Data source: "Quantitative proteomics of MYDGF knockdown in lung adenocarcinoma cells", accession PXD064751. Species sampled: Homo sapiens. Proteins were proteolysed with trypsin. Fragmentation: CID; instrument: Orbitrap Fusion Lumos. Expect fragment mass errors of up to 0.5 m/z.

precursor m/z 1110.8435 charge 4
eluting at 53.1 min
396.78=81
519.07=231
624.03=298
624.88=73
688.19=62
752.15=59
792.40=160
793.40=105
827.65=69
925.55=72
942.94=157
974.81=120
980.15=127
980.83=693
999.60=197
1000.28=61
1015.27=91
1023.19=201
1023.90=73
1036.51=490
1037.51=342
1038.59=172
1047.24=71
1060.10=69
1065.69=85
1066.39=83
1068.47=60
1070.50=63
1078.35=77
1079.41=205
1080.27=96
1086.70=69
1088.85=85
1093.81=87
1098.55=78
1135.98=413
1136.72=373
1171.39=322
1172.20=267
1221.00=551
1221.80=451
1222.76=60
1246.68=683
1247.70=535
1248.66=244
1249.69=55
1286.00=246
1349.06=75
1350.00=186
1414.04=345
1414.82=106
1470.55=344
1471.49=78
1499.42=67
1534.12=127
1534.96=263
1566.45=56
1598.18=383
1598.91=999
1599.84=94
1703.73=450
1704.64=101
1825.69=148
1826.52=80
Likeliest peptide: [+42.0106]-M[+15.9949]QEIIASVDHIK[+229.1629]FDLEIAVEQQLGAQPLPFPGM[+15.9949]DK[+229.1629]
Reliability: 90%
Next best: none in contention
Chemical formula: C194[13C]8H321N45[15N]2O60S2
Calculated mass: 4439.3162 Da
Mass error: +6.4 ppm
Intensity explained: 44%
Bonds covered: 11 of 34
Taxon: Homo sapiens
Order not fixed by the main ion series: M1-E16, I17-A18, E20-Q21, P27-L28, P29-F30, P31-K35
Peak labels:
* 396.78 = y5^2
* 519.07 = y7^2
* 624.03 = y9^2
* 688.19 = y10^2
* 752.15 = y12^2
* 792.40 = y5
* 793.40 = y5+i
* 942.94 = b22^3
* 999.60 = b24^3
* 1023.19 = b25^3
* 1036.51 = y7
* 1037.51 = y7+i
* 1065.69 = b26^3
* 1079.41 = b16^2
* 1135.98 = b17^2 or b28^3
* 1171.39 = b18^2
* 1221.00 = b19^2
* 1246.68 = y9
* 1247.70 = y9+i
* 1349.06 = b21^2
* 1534.12 = b25^2
* 1598.18 = b26^2